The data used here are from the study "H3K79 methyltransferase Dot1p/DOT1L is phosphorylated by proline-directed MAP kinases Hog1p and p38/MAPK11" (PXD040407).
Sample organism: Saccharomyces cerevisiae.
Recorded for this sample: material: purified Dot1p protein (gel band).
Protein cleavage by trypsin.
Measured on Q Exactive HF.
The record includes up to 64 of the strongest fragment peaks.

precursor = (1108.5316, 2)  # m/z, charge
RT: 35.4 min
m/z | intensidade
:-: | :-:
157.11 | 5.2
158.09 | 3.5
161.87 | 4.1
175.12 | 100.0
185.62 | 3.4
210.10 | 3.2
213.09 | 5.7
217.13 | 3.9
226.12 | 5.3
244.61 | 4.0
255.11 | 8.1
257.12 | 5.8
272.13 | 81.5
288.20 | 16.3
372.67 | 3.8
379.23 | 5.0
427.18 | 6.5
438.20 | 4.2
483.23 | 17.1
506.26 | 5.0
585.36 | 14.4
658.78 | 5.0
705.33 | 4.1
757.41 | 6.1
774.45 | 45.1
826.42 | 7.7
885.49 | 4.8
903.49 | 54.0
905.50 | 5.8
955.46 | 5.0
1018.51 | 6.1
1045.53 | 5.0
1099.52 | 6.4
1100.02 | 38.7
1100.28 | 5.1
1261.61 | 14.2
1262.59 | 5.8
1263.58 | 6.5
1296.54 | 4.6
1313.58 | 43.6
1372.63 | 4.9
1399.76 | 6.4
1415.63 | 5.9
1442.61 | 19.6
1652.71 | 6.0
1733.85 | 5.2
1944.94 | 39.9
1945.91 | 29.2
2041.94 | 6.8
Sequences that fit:
1. RDPNPFVENEDEPLFIER (fairly confident)
PTMs: none
Elemental formula: C98H146N26O33
Error: -2.7 ppm
Matched intensity: 76%
Source protein: Phosphatidylinositol 4,5-bisphosphate 5-phosphatase INP51 (INP51, P40559)
Protein's organism: Saccharomyces cerevisiae
Measured neutral mass: 2215.049 Da
Stretches of unproven order: R1-D2, P3-N4, P5-V7, N9-E10, P13-E17
Fragment matches: {"y1-H2O": 157.11, "y1-NH3": 158.09, "y1": 175.12, "int DP": 213.09, "b2-NH3": 255.11, "b2": 272.13, "b4": 483.23, "y6-NH3": 757.41, "y6": 774.45, "b7": 826.42, "y7-H2O": 885.49, "y7": 903.49, "b8": 955.46, "y8": 1018.51, "precursor-H2O 2+": 1099.52, "precursor-NH3 2+": 1100.02, "y10": 1261.61, "b11-NH3": 1296.54, "b11": 1313.58, "y11-H2O": 1372.63, "b12": 1442.61, "y14": 1733.85, "y16": 1944.94, "b17": 2041.94}